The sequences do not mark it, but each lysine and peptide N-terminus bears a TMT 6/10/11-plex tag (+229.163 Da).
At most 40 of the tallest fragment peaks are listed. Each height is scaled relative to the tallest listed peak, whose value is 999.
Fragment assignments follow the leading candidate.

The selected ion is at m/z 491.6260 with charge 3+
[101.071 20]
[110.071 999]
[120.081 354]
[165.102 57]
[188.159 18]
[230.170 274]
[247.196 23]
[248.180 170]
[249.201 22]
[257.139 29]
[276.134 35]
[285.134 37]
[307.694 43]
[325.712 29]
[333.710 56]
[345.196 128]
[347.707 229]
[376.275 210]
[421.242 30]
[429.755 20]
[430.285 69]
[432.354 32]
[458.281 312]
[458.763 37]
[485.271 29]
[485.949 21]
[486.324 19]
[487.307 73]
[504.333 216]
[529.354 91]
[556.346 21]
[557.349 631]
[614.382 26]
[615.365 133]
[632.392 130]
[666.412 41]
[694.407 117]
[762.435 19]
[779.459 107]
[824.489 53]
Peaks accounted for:
376.275: y1 +K
504.333: y2 +Q
632.392: y3 +Q
779.459: y4 +F
458.763: y5++ +H
345.196: b1 +N[Deamidated]
458.281: b2 +L
557.349: b3 +V
694.407: b4 +H
347.707: b4++
421.242: b5++ +F
485.271: b6++ +Q
486.324: y2-H2O
487.307: y2-NH3
614.382: y3-H2O
615.365: y3-NH3
762.435: y4-NH3
430.285: a2
529.354: a3
666.412: a4
485.949: p-NH3+++
257.139: int(HF-CO)
276.134: int(FQ)
285.134: int(HF)
101.071: immonium Q
110.071: immonium H
120.081: immonium F
230.170: whole tag
Assignment: N[Deamidated]LVHFQQK
Confidence: near certain, 99%
Other candidates: none close
Modifications: deamidation on N1
Molecular formula: C62[13C]8H111N15[15N]2O17
Precursor error: +0.6 ppm
Intensity explained: 89%
Bond coverage: 7 of 7
Organism: Plasmodium falciparum
Measured neutral mass: 1471.856 Da

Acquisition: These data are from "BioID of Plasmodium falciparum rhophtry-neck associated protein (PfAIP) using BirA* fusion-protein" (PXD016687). Derived from Plasmodium falciparum. Sample conditions: material: schizont-infected erythrocytes; genotype: PfAIP-2xFKBP-GFP with mCherry-FRB-BirA* ligase; extract: streptavidin enrichment of biotinylated proteins; method: TMT labelling, nanoLC-MS/MS Q Exactive Plus, positive DDA; mixed samples: rapalog-treated and untreated. Enzyme used for proteolysis: trypsin.